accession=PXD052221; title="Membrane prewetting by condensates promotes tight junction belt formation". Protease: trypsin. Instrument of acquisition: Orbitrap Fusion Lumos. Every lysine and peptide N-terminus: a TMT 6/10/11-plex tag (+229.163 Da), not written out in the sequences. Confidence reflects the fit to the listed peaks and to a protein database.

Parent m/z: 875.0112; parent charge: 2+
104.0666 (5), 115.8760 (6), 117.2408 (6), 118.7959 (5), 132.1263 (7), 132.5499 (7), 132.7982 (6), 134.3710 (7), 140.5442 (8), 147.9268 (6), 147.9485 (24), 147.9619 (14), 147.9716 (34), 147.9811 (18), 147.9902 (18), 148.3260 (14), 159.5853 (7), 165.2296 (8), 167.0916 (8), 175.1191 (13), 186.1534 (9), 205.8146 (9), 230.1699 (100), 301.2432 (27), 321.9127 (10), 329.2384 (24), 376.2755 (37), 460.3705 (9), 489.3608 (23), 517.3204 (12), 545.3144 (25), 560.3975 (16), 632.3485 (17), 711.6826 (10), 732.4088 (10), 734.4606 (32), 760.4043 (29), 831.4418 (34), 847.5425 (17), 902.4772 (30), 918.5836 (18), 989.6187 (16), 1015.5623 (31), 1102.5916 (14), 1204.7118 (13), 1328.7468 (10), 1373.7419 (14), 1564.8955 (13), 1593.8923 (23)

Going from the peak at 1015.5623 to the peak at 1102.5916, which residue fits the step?
Gap 87.0293: serine (S), residue mass 87.0320.

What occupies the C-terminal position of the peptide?
Lysine (K).

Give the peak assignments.
whole tag (230.1699) | y1 (376.2755) | b6 (831.4418) | y5 (734.4606) | b8 (1015.5623) | b7 (902.4772) | b5 (760.4043) | a1 (301.2432) | b3 (545.3144) | b1 (329.2384) | y2 (489.3608) | y7 (918.5836) | y6 (847.5425) | b4 (632.3485) | y8 (989.6187) | y3 (560.3975) | b12 (1373.7419) | b9 (1102.5916) | y10 (1204.7118) | a3 (517.3204) | a5 (732.4088)

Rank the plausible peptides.
VSESQAALSSALK (0.99)

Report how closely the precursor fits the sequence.
The deviation from the calculated m/z of 875.0116 is -0.4 ppm.